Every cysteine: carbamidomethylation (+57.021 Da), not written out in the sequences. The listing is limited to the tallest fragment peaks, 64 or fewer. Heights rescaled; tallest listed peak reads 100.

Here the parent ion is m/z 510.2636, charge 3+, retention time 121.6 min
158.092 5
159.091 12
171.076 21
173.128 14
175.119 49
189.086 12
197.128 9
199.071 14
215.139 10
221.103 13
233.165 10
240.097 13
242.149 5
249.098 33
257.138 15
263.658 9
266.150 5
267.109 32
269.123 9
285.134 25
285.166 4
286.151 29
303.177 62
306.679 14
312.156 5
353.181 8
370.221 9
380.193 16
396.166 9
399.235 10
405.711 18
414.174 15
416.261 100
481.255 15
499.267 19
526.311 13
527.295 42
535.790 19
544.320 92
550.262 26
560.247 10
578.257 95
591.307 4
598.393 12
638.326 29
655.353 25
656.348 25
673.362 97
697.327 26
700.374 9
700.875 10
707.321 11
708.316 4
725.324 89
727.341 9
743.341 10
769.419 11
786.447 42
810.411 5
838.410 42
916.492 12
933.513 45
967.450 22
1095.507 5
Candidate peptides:
1. ESLEHFIEQLQR	0.99
Modified residues: none
Error: +0.5 ppm
Source protein: Lipoprotein-releasing protein (B9G79_10165, A0A1Z3N8Z3)
Taxon: Bdellovibrio bacteriovorus
Observed mass: 1527.769 Da
Order not shown by the fragments: S2-E4
Assigned peaks:
158.092 5 y1-17
159.091 12 ?
171.076 21 ?
173.128 14 ?
175.119 49 y1
189.086 12 a2
197.128 9 ?
199.071 14 b2-18
215.139 10 ?
221.103 13 ?
233.165 10 ?
240.097 13 ?
242.149 5 internal QL
249.098 33 internal EH-18
257.138 15 internal HF-28
263.658 9 ?
266.150 5 ?
267.109 32 internal EH
269.123 9 ?
285.134 25 internal HF
285.166 4 y2-18
286.151 29 y2-17
303.177 62 y2
306.679 14 ?
312.156 5 b3-18
353.181 8 ?
370.221 9 ?
380.193 16 internal LEH
396.166 9 internal EHF-18
399.235 10 y3-17
405.711 18 ?
414.174 15 internal EHF
416.261 100 y3
481.255 15 ?
499.267 19 ?
526.311 13 y4-18
527.295 42 y4-17
535.790 19 y8^2
544.320 92 y4
550.262 26 ?
560.247 10 ?
578.257 95 b5-18
591.307 4 y9-18^2
598.393 12 ?
638.326 29 ?
655.353 25 y5-18
656.348 25 ?
673.362 97 y5
697.327 26 ?
700.374 9 y11^2
700.875 10 y11^2 iso1
707.321 11 ?
708.316 4 ?
725.324 89 b6-18
727.341 9 ?
743.341 10 b6
769.419 11 y6-17
786.447 42 y6
810.411 5 ?
838.410 42 b7-18
916.492 12 y7-17
933.513 45 y7
967.450 22 b8-18
1095.507 5 b9-18

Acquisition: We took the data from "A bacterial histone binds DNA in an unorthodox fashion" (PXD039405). The digestion used trypsin. Fragmented by HCD.